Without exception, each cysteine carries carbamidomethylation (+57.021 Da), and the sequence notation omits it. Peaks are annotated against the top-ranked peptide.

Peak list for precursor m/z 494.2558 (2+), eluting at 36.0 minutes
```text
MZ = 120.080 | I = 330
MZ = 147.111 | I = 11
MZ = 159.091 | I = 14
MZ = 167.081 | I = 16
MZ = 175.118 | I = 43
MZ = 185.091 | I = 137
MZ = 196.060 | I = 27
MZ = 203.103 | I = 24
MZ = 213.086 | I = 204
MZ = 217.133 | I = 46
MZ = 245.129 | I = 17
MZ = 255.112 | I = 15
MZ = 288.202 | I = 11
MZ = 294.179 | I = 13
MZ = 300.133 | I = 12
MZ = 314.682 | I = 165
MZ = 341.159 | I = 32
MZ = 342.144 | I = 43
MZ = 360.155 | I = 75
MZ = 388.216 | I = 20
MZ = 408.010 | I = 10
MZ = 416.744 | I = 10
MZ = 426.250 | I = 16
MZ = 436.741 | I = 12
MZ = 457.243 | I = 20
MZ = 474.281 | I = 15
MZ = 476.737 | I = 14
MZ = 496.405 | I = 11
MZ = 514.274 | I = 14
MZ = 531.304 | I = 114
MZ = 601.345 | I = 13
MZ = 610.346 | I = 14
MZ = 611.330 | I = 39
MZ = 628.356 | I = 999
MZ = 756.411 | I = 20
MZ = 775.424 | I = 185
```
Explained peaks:
175.12 y1
288.20 y2
474.28 y3
531.30 y4
628.36 y5
314.68 y5++
775.42 y6
388.22 y6++
436.74 y7++
213.09 b2
360.16 b3
514.27 y4-NH3
611.33 y5-NH3
342.14 b3-H2O
185.09 a2
217.13 int PF-CO
245.13 int PF
341.16 int PGW
120.08 imm F
159.09 imm W
Best hit: DPFPGWIR
Chance of being right: 0.99
Molecular formula: C48H66N12O11; Monoisotopic mass: 986.4974 Da; Explained intensity: 91%; Backbone bonds with an ion: 7 of 7; Species: Ferrimicrobium acidiphilum; Neutral mass: 986.497 Da; Order not fixed by the main ion series: none

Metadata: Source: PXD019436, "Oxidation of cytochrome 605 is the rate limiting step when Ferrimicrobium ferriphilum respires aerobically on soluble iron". The biological material was derived from Ferrimicrobium acidiphilum DSM 19497. Experimental condition: strain: DSM 19497; material: cells. Cleaved with trypsin. The instrument in this experiment was Orbitrap Fusion; ions were fragmented by HCD.